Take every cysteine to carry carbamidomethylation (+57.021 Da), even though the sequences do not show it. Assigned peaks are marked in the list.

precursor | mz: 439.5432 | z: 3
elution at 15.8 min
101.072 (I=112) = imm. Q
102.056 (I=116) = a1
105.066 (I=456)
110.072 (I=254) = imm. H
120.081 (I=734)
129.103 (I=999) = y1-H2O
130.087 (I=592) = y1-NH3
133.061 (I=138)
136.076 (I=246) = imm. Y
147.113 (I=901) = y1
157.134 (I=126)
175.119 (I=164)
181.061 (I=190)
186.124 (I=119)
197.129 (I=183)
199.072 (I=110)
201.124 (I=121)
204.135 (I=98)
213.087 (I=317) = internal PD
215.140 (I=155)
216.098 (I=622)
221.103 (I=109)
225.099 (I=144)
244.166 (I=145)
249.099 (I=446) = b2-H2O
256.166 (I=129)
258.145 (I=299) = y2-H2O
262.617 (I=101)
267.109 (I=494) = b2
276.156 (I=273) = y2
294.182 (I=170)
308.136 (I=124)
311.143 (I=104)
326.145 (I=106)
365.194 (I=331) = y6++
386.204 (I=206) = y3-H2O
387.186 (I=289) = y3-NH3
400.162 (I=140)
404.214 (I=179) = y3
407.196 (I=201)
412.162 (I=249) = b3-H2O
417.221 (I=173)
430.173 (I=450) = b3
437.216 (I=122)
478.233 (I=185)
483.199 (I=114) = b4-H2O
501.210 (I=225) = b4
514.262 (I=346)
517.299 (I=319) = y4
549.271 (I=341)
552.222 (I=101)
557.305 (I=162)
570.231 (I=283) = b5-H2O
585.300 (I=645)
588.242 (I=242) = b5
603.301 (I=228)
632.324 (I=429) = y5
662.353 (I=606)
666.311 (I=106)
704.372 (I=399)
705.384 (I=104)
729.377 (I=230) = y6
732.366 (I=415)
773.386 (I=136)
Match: EHYASPDIQEK
Match confidence: 0.99
Elemental formula: C57H85N15O21 | Calculated monoisotopic mass: 1315.6044 Da | Protein match: Spectrin alpha chain, non-erythrocytic 1-like (LOC116308157, A0A6P8J9G7) | Position in protein: 1356-1366 | Order taken from the database: E1-H2

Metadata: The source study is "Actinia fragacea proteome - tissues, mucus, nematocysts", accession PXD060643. Species sampled: Actinia fragacea. Conditions of this sample: extract: SDT buffer protein extract, trypsin digest. The proteins underwent trypsin digestion. Measured on Q Exactive HF (HCD).